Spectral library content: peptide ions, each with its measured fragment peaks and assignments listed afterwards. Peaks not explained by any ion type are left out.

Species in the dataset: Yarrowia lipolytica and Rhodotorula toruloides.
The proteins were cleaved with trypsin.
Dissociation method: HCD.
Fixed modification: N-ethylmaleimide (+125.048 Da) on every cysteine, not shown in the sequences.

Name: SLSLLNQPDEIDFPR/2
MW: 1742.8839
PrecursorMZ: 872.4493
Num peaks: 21
173.127 15 a2
175.119 9 y1
200.138 34 internal LN-28
201.123 8 b2
228.134 12 internal LN
270.144 11 b3-18
272.170 15 y2
288.155 11 b3
383.229 18 b4-18
401.238 13 b4
419.241 14 y3
756.427 11 b7
758.380 19 y6-18
776.384 13 y6
863.455 13 precursor-18^2
988.473 100 y8
1099.487 11 y9-17
1116.538 18 y9
1213.542 12 y10-17
1230.573 72 y10
1343.652 19 y11
Estimated probability: 99%